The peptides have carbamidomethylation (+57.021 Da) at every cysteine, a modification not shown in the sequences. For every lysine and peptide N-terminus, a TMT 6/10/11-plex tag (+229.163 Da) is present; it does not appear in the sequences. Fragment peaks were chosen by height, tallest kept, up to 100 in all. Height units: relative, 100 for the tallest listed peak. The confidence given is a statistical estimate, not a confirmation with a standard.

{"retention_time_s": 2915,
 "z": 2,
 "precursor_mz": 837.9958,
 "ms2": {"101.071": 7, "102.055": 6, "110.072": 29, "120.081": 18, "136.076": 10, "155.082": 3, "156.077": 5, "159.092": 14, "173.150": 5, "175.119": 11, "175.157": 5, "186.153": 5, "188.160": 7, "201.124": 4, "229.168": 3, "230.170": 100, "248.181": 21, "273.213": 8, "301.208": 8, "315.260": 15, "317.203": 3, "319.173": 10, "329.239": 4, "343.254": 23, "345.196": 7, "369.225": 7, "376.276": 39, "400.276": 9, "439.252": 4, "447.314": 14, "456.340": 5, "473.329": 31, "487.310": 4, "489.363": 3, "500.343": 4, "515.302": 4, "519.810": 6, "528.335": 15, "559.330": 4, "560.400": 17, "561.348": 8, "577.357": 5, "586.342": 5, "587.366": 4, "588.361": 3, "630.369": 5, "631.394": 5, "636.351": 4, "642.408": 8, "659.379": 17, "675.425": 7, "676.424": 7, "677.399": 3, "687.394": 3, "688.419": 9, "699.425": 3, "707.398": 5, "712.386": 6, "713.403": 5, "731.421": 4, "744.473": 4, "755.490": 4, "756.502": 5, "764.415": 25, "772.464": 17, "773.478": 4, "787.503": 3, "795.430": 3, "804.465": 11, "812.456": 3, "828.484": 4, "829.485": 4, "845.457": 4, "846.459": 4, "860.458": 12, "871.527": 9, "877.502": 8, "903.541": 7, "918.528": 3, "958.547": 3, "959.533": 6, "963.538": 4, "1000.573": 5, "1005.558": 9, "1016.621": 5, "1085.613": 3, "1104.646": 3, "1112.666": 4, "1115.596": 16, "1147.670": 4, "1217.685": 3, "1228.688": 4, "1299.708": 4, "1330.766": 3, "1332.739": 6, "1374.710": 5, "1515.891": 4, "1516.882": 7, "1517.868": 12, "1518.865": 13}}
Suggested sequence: LGQMLVEDIAK, probability 99%
Modified residues: only the fixed ones
Matched intensity: 42%
Backbone bonds with an ion: 10 of 10
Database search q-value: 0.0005
Protein match: Glutathione hydrolase 5 proenzyme (GGT5, P36269)
Protein positions: 240-250
Taxon: Homo sapiens
Stretches of unproven order: none
Peaks accounted for: 376.276 y1 | 447.314 y2 | 560.400 y3 | 675.425 y4 | 804.465 y5 | 903.541 y6 | 1016.621 y7 | 1147.670 y8 | 1332.739 y10 | 343.254 b1 | 400.276 b2 | 528.335 b3 | 659.379 b4 | 772.464 b5 | 871.527 b6 | 1000.573 b7 | 1115.596 b8 | 1228.688 b9 | 1299.708 b10 | 315.260 a1 | 500.343 a3 | 829.485 precursor-NH3++ | 101.071 imm(Q) | 102.055 imm(E) | 230.170 cleaved tag

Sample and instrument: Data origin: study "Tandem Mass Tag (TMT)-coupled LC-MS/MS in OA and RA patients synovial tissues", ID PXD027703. Taxon: Homo sapiens. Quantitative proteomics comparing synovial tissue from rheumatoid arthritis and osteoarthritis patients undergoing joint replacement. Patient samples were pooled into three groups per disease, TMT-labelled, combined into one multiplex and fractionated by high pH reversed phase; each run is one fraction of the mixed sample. Recorded for this sample: run type: fraction series; material: synovial tissue; mixed groups: rheumatoid arthritis pools and osteoarthritis pools; extract: high pH reversed-phase peptide fraction. Protein cleavage by trypsin. Mass spectrometer: Q Exactive. Fragmentation method: HCD.